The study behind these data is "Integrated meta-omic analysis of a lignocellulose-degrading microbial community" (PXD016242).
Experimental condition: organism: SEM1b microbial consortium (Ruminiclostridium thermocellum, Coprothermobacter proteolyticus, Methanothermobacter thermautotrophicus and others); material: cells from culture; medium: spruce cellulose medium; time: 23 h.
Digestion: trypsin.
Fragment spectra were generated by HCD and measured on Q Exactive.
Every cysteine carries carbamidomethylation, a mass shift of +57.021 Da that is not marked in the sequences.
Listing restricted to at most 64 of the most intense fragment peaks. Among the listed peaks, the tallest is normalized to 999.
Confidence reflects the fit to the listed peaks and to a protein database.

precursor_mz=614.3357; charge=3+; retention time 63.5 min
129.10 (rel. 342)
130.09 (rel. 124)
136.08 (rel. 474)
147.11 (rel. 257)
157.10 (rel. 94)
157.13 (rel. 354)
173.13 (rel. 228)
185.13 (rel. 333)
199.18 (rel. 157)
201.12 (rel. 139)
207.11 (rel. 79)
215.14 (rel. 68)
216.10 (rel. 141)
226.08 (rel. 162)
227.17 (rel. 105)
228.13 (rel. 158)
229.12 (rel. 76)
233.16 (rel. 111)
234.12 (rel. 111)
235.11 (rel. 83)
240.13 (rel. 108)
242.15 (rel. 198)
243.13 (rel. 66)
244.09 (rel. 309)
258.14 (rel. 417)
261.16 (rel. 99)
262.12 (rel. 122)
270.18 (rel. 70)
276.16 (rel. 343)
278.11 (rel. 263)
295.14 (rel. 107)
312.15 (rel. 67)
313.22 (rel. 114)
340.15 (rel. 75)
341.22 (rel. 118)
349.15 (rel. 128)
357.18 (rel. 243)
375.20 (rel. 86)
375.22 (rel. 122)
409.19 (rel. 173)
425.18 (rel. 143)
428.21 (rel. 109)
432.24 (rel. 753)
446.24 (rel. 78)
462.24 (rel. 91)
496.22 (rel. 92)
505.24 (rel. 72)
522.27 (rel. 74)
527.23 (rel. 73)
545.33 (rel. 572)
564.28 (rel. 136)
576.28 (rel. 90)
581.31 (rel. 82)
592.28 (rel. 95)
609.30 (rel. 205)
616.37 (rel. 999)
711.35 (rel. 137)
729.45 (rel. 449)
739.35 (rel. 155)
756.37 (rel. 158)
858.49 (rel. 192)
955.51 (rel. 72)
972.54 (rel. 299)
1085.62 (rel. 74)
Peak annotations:
* 129.10 = y1-H2O
* 130.09 = y1-NH3
* 136.08 = imm(Y)
* 147.11 = y1
* 157.10 = int(GV)
* 157.13 = a2
* 185.13 = b2
* 201.12 = int(VQ[+0.9840]-CO)
* 207.11 = int(AY-CO)
* 215.14 = int(Q[+0.9840]L-CO)
* 216.10 = int(NQ[+0.9840]-CO)
* 228.13 = int(IN)
* 229.12 = int(VQ[+0.9840])
* 233.16 = int(FI-CO)
* 234.12 = int(NF-CO)
* 235.11 = int(AY)
* 242.15 = int(AIG)
* 243.13 = int(Q[+0.9840]L)
* 244.09 = int(NQ[+0.9840])
* 258.14 = y2-H2O
* 261.16 = int(FI)
* 262.12 = int(NF)
* 270.18 = int(IGV)
* 276.16 = y2
* 278.11 = int(YN)
* 295.14 = int(FF)
* 341.22 = int(AIGV)
* 349.15 = int(AYN)
* 357.18 = int(INQ[+0.9840])
* 375.20 = int(FIN)
* 375.22 = y3
* 409.19 = int(NFF)
* 425.18 = int(YNF)
* 428.21 = int(NQ[+0.9840]LA)
* 432.24 = y4
* 462.24 = b4
* 496.22 = int(AYNF)
* 522.27 = int(NFFI)
* 545.33 = y5
* 581.31 = a5
* 592.28 = b5-NH3
* 609.30 = b5
* 616.37 = y6
* 729.45 = y7
* 739.35 = b6-NH3
* 756.37 = b6
* 858.49 = y8
* 955.51 = y9-NH3
* 972.54 = y9
* 1085.62 = y10
Interpretation: LAYNFFINQ[+0.9840]LAIGVQ[+0.9840]K [95%]
Calculated mass: 1839.9771 Da
Bond coverage: 13 of 15
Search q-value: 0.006